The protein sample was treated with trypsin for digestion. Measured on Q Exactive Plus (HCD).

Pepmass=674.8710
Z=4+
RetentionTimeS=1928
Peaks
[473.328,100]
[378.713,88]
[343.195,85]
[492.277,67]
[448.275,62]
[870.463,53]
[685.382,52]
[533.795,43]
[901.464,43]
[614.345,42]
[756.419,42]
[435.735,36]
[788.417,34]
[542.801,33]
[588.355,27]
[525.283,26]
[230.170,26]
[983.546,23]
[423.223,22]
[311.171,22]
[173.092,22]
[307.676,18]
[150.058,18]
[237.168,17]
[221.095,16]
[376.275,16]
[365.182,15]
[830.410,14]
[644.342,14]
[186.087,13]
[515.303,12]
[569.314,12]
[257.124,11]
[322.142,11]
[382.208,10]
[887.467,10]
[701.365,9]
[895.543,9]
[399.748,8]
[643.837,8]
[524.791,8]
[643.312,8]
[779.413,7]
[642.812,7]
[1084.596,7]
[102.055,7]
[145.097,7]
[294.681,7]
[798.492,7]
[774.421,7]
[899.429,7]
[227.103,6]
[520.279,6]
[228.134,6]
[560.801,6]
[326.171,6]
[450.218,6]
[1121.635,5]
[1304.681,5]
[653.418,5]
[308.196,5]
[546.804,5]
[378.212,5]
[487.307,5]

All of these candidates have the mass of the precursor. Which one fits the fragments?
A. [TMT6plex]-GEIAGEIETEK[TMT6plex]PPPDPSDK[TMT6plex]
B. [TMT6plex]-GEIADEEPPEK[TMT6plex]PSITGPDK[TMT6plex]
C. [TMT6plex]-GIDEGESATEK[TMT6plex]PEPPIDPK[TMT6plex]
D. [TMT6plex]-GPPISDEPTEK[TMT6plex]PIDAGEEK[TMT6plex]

(C)
Match counts for b and y ions: 3 for A, 4 for B, 16 for C and 1 for D.

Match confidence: confident, 99%
Ion assignments: {"102.055": "imm. E", "230.170": "cleaved tag", "237.168": "y2 2+", "294.681": "y3 2+", "308.196": "int. PPI", "326.171": "int. PID", "376.275": "y1", "399.748": "y5 2+", "423.223": "int. PPID", "448.275": "y6 2+", "473.328": "y2", "487.307": "a3", "515.303": "b3", "520.279": "int. PPIDP", "588.355": "y3", "644.342": "b4", "701.365": "b5", "779.413": "b11-H2O 2+", "788.417": "b11 2+", "798.492": "y5", "830.410": "b6", "895.543": "y6", "899.429": "b7-H2O", "901.464": "b13 2+", "1121.635": "y8"}